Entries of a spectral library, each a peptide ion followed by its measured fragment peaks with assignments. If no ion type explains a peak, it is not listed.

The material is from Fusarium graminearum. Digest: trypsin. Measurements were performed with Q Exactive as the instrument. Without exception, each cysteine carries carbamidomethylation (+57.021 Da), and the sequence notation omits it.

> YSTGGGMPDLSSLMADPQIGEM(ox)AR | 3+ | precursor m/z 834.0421
175.120:7 <y1>
213.088:12 <int(PD)>
226.119:25 <int(PQ)>
318.113:8 <int(MAD)>
326.171:7 <int(PDL)>
413.205:7 <int(PDLS)>
450.719:6 <y8-NH3 2+>
459.231:30 <y8 2+>
515.259:25 <y5-CH4SO>
579.258:44 <y5>
636.243:8 <b7-H2O>
654.256:11 <b7>
692.342:27 <y6>
756.403:7 <y7-CH4SO>
820.398:11 <y7>
853.456:92 <y8-CH4SO>
866.336:17 <b9>
917.454:100 <y8>
968.481:11 <y9-CH4SO>
979.420:6 <b10>
980.458:6 <y18-H2O 2+>
1032.479:19 <y9>
1039.521:12 <y10-CH4SO>
1103.520:16 <y10>
1135.481:17 <b12-H2O>
1153.484:6 <b12>
1170.559:8 <y11-CH4SO>
1234.559:12 <y11>
1266.572:7 <b13>
Est. probability: 99%

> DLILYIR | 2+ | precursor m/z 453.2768
86.097:98 <immonium L/I>
88.040:7 <a1>
136.076:4 <immonium Y>
158.093:3 <y1-NH3>
175.120:24 <y1>
199.181:11 <int(LI-CO)>
201.124:100 <a2>
227.176:7 <int(LI)>
229.119:35 <b2>
249.160:7 <int(LY-CO)>
271.177:10 <y2-NH3>
277.155:7 <int(LY)>
288.204:6 <y2>
342.203:5 <b3>
390.240:3 <int(ILY)>
434.241:6 <y3-NH3>
451.268:31 <y3>
547.326:3 <y4-NH3>
564.353:64 <y4>
677.435:41 <y5>
Est. probability: 99%

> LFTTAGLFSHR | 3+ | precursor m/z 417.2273
110.072:4 <immonium H>
120.081:100 <immonium F>
145.097:8 <int(TA-CO)>
173.092:5 <int(TA)>
175.108:13 <int(TT-CO)>
175.120:17 <y1>
185.092:19 <int(TT-H2O)>
203.103:9 <int(TT)>
221.129:6 <int(FT-CO)>
225.098:3 <int(SH)>
230.114:5 <int(TAG)>
231.113:5 <int(FT-H2O)>
233.165:37 <a2>
249.124:4 <int(FT)>
261.160:6 <b2>
273.643:4 <y4 2+>
295.152:3 <y2-NH3>
312.179:7 <y2>
358.696:5 <y6 2+>
394.214:6 <y7 2+>
399.210:26 <y3>
435.733:3 <y8-H2O 2+>
444.737:4 <y8 2+>
529.253:3 <y4-NH3>
546.279:36 <y4>
573.302:3 <b6-H2O>
659.363:9 <y5>
716.384:38 <y6>
787.422:41 <y7>
888.468:11 <y8>
Est. probability: 99%

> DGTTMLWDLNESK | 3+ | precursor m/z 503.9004
129.103:14 <y1-H2O>
130.087:6 <y1-NH3>
145.061:7 <a2>
147.113:7 <y1>
159.092:100 <immonium W>
201.124:13 <int(DL-CO)>
205.101:7 <int(TM-CO)>
229.119:6 <int(DL)>
233.096:9 <int(TM)>
234.145:28 <y2>
244.093:10 <int(NE)>
256.093:8 <b3-H2O>
302.114:7 <int(WD)>
343.162:6 <int(DLN)>
345.178:14 <y3-H2O>
357.141:24 <b4-H2O>
363.189:9 <y3>
437.701:7 <y7-NH3 2+>
460.203:8 <y4-NH3>
477.232:28 <y4>
488.182:15 <b5-H2O>
590.316:28 <y5>
601.268:8 <b6-H2O>
705.343:50 <y6>
891.422:19 <y7>
Est. probability: 99%